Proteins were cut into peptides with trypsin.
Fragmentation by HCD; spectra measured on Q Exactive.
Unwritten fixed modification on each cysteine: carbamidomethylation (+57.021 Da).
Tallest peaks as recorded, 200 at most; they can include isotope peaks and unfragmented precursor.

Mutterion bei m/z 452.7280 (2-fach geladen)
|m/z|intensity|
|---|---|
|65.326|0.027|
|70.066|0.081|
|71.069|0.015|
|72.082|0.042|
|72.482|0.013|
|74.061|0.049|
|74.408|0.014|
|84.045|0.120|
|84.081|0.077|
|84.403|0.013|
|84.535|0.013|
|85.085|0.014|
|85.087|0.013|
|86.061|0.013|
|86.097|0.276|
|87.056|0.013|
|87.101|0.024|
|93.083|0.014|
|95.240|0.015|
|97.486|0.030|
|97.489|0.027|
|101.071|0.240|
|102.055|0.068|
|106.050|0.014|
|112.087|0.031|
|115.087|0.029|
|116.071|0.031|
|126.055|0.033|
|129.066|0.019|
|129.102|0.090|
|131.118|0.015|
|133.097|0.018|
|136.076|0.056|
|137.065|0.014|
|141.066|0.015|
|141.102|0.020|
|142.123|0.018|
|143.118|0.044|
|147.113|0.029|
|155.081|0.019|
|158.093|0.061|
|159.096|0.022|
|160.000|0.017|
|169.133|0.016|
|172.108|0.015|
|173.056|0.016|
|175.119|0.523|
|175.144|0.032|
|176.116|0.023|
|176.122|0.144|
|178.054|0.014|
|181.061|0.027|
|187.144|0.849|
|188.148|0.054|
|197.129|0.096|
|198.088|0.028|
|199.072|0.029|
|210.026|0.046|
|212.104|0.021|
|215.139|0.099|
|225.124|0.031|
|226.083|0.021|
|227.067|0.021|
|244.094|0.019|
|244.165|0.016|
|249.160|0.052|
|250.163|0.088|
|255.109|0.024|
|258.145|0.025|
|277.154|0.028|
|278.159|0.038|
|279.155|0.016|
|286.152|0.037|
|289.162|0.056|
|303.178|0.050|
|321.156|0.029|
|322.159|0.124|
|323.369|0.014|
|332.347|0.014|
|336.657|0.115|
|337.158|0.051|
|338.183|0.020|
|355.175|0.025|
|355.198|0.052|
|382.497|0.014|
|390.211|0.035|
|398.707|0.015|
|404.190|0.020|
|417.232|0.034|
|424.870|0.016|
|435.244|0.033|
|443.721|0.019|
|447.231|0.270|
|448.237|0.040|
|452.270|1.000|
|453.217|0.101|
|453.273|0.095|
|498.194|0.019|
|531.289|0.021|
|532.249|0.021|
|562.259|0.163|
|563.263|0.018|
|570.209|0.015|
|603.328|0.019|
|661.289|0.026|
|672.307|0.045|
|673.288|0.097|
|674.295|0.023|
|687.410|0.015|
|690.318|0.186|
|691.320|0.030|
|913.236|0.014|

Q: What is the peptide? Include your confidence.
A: TLQDGSQR
Conf.: 0.99

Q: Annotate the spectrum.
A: 175.119: y1 +R, 303.178: y2 +Q, 390.211: y3 +S, 447.231: y4 +G, 562.259: y5 +D, 690.318: y6 +Q, 215.139: b2 +TL, 158.093: y1-NH3, 286.152: y2-NH3, 672.307: y6-H2O, 673.288: y6-NH3, 336.657: y6-H2O²⁺, 197.129: b2-H2O, 74.061: a1, 187.144: a2, 443.721: p-H2O²⁺, 173.056: internal DG, 244.094: internal QD, 84.045: imm Q-NH3, 86.097: imm L/I, 101.071: imm Q, 112.087: imm R-NH3, 87.101: imm L/I 13C, 176.122: y1 13C, 188.148: a2 13C, 337.158: y6-H2O²⁺ 13C, 448.237: y4 13C, 563.263: y5 13C, 674.295: y6-NH3 13C, 691.320: y6 13C